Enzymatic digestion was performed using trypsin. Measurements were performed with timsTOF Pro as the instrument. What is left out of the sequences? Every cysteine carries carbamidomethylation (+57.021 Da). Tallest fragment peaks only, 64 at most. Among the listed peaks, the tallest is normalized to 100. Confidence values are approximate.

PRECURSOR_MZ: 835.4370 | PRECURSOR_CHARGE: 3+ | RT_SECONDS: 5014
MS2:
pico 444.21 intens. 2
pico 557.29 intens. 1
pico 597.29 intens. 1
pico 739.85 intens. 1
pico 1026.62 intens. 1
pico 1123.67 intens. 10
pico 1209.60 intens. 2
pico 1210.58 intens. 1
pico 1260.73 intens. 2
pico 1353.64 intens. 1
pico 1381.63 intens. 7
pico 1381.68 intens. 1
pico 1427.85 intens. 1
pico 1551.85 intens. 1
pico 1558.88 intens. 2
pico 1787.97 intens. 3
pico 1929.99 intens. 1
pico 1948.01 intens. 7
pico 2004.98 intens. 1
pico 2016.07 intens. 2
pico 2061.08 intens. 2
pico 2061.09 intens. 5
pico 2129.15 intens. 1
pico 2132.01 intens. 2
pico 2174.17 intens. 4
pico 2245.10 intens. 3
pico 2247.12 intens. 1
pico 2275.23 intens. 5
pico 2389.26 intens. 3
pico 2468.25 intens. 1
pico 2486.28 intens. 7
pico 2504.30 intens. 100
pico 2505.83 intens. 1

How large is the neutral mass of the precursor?
The m/z less the proton mass (1.00728), all multiplied by 3, is 2503.289 Da.

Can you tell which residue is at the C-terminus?
Lysine, symbol K.

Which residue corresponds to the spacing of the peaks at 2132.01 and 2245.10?
The match is leucine or isoleucine (L/I): gap 113.09, residue mass 113.08.

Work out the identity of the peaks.
1026.62: y9, 1123.67: y10, 1260.73: y11, 1551.85: y14, 1787.97: y16, 1948.01: y17, 2061.09: y18, 2174.17: y19, 2275.23: y20, 2389.26: y21, 444.21: b4, 557.29: b5, 1381.63: b12, 739.85: b13++, 2132.01: b19, 2245.10: b20, 1929.99: y17-H2O, 1353.64: a12, 2504.30: prec

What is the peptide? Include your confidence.
DNTLICHVSGFHPPDISIQLLK
Confidence: confident, 99%